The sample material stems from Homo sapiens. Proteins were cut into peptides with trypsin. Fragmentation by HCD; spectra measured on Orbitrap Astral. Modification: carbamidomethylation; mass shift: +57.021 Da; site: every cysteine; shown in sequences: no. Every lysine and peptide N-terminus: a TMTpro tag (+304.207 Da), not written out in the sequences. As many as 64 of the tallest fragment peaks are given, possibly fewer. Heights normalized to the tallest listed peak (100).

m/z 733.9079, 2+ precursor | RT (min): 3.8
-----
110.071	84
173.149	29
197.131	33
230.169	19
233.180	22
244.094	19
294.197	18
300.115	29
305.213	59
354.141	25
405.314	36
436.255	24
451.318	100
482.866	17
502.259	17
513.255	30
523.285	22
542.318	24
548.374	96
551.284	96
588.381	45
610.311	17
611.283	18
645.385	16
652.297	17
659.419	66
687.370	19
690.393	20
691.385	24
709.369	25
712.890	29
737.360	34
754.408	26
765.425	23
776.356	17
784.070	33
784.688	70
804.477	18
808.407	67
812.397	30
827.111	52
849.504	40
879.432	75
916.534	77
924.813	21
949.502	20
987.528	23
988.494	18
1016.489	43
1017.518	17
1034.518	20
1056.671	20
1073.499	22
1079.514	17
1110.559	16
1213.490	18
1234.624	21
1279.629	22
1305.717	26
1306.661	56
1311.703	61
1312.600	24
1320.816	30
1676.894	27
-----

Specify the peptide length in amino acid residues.
Number of residues: 7.

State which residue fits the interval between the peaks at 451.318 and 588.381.
The observed gap, 137.063, agrees with the residue mass of histidine (H), 137.059.

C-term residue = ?
The residue is lysine (K).

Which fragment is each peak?
451.318 = y1 +K, 588.381 = y2 +H, 659.419 = y3 +A, 916.534 = y5 +WA, 436.255 = b1 +M, 551.284 = b2 +D, 737.360 = b3 +W, 808.407 = b4 +A, 879.432 = b5 +A, 1016.489 = b6 +H, 523.285 = a2, 709.369 = a3, 110.071 = imm. H, 305.213 = whole tag

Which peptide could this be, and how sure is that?
MDWAAHK
Confidence: 98%

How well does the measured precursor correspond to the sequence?
The error is +1.1 ppm relative to the theoretical m/z of 733.9071.

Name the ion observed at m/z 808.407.
The ion b4 accounts for m/z 808.407: the first 4 residues (MDWA), charge 1+.

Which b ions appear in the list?
b1, b2, b3, b4, b5 and b6.